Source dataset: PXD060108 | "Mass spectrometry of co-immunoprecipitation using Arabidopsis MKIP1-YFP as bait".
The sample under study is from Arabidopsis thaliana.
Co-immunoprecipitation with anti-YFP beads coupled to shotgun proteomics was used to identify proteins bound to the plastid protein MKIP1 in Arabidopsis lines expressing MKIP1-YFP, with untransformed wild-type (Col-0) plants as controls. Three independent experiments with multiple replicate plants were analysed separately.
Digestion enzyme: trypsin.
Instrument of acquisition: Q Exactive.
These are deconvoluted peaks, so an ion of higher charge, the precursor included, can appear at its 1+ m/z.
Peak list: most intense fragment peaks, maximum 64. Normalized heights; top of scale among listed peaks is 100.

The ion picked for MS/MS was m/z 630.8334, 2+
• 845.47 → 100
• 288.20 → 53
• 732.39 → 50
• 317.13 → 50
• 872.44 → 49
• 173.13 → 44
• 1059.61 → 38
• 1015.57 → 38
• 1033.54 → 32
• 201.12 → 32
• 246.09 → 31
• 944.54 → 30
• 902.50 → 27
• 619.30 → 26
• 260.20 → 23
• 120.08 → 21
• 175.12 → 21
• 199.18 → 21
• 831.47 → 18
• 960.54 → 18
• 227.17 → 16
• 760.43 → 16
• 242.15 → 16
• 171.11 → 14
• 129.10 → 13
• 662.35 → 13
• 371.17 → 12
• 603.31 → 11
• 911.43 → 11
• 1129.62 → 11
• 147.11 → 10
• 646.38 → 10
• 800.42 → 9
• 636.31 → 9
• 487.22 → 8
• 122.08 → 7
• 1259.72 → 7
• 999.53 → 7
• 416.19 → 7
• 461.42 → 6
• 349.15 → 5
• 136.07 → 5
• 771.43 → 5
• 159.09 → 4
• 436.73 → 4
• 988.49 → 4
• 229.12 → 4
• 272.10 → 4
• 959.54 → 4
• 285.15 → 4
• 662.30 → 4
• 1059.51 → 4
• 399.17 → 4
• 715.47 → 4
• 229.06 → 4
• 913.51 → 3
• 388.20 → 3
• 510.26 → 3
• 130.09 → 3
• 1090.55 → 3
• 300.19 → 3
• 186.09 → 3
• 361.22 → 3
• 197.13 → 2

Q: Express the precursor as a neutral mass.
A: Subtract 1.00728 from the m/z and multiply the result by 2: 1259.652 Da.

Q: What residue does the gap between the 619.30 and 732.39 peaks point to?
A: The gap amounts to 113.09; the matching residue is leucine or isoleucine (L/I) at residue mass 113.08.

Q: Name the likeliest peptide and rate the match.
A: MNAVLLSEDIR (firm)

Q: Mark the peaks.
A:
175.12: y1 +R
288.20: y2 +I
619.30: y5 +SED
732.39: y6 +L
845.47: y7 +L
944.54: y8 +V
1015.57: y9 +A
1129.62: y10 +N
246.09: b2 +MN
317.13: b3 +A
416.19: b4 +V
229.06: b2-NH3
399.17: b4-NH3
388.20: a4
171.11: int(AV)
173.13: int(LS-CO)
186.09: int(NA)
199.18: int(LL-CO)
201.12: int(LS)
227.17: int(LL)
229.12: int(DI)
285.15: int(NAV)

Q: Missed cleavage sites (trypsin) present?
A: No missed sites.

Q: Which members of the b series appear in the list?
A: b2, b3 and b4.

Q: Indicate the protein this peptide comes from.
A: UDP-glycosyltransferase 72B1 (UGT72B1, Q9M156), residues 391 to 401 (shared; other genes: 1).